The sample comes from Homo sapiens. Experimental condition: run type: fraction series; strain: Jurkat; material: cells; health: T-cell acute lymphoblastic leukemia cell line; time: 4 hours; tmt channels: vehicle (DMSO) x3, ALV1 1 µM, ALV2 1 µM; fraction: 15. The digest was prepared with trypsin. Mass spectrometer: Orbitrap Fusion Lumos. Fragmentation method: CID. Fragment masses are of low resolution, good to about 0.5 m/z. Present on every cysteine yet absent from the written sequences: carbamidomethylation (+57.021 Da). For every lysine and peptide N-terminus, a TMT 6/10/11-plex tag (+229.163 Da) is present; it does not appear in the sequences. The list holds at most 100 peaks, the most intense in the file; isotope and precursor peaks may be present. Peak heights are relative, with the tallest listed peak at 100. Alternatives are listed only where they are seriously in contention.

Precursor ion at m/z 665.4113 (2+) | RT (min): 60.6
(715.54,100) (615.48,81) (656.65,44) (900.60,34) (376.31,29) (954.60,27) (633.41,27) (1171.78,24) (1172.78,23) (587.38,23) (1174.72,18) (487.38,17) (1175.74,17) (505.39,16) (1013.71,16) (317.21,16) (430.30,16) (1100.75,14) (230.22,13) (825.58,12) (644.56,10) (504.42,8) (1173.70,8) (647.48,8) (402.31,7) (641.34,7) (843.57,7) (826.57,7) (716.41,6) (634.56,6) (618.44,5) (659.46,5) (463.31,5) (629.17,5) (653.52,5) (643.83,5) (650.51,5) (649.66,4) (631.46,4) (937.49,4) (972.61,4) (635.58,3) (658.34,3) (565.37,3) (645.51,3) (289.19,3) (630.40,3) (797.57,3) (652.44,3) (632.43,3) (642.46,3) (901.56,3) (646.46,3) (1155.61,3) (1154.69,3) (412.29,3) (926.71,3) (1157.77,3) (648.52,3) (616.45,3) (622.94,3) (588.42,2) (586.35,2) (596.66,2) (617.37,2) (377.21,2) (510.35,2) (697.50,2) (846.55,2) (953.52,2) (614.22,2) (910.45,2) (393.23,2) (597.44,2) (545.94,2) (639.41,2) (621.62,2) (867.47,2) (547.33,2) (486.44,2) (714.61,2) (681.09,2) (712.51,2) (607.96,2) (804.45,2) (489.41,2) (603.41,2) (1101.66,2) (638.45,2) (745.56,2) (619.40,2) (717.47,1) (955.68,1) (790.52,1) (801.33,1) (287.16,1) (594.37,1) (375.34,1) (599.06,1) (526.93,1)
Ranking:
* SLGQPLEK [0.99]
Mods: only the fixed ones
Chemical formula: C54[13C]8H106N12[15N]2O17
Mass error: +0.8 ppm
Share of listed intensity explained: 59%
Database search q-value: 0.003
Protein match: Exocyst complex component 1 (EXOC1, Q9NV70)
Residues: 770-777
Taxon: Homo sapiens
Explained peaks:
289.19	a1+
317.21	b1+
376.31	y1+
377.21	y1+ isotope
402.31	a2+
412.29	b2-H2O+
430.30	b2+
487.38	b3+
505.39	y2+
587.38	a4+
615.48	b4+
616.45	b4+ isotope
618.44	y3+
619.40	y3+ isotope
656.65	p-H2O++
697.50	y4-H2O+
712.51	b5+
715.54	y4+
716.41	y4+ isotope
797.57	a6+
825.58	b6+
843.57	y5+
900.60	y6+
901.56	y6+ isotope
937.49	b7-NH3+
954.60	b7+
955.68	b7+ isotope
1013.71	y7+